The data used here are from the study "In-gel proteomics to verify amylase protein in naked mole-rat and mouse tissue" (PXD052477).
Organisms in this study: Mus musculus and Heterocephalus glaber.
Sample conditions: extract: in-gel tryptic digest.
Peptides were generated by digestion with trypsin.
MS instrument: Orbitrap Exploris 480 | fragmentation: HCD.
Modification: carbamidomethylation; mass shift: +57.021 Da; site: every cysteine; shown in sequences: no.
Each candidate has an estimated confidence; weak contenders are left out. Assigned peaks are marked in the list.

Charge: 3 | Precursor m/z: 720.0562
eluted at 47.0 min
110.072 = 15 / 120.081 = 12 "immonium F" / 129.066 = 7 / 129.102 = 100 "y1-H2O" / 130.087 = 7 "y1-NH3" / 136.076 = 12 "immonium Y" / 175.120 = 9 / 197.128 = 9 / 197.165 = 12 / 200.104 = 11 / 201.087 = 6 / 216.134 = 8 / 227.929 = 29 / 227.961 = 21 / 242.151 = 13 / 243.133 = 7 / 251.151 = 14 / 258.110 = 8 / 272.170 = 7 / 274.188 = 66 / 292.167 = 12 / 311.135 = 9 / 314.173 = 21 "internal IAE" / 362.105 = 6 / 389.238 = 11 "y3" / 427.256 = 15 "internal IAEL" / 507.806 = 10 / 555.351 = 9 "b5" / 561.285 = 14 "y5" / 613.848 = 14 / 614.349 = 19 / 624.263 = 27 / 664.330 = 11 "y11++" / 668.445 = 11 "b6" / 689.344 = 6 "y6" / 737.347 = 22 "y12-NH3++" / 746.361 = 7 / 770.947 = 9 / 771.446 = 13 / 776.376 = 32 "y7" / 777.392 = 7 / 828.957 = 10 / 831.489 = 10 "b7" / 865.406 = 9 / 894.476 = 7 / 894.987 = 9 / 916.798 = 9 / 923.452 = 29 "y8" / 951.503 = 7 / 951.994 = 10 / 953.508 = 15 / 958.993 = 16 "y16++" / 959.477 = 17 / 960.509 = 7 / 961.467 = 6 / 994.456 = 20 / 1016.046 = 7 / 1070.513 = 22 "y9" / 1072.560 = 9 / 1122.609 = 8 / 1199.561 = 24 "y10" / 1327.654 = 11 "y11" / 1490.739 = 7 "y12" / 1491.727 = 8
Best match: KIAELIYKEFFSQGDLEK
Assignment confidence: 0.99
Also possible: none close
Modifications: none | Elemental formula: C101H156N22O30 | Calculated monoisotopic mass: 2157.1358 Da | Precursor mass error: +5.1 ppm | Share of listed intensity explained: 43% | Neutral mass: 2157.147 Da | Residues whose order the peaks leave open: K1-I2, A3-L5, G14-D15, L16-K18